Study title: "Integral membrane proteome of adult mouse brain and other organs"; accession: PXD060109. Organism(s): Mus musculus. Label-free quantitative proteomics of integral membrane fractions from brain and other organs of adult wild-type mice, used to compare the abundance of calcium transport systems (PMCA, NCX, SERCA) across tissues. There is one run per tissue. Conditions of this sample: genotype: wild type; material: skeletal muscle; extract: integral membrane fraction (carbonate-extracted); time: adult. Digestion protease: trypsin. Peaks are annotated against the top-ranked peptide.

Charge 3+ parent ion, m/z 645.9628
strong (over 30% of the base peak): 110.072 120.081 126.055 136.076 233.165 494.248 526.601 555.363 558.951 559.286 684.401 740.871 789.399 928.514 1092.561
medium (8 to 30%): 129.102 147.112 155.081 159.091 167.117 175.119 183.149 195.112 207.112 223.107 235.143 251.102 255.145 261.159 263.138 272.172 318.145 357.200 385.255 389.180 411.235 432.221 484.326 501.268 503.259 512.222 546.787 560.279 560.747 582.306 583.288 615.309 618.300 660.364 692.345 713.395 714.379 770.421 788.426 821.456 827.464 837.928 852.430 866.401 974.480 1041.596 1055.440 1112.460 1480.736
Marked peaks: 136.076 is Y immonium, 159.091 is W immonium, 175.119 is y1, 235.143 is a2, 263.138 is b2, 432.221 is y3, 618.300 is y4
Proposed peptide: VYADGWAQANNQWQER (0.90)
Modified residues: none
Calculated mass: 1934.8660 Da
Intensity explained: 11%
Backbone bonds with an ion: 4 of 15
From protein: GPI-linked NAD(P)(+)--arginine ADP-ribosyltransferase 1 (Art1, Q60935)
Species: Mus musculus
Residues whose order the peaks leave open: V1-Y2, A3-Q12, Q14-E15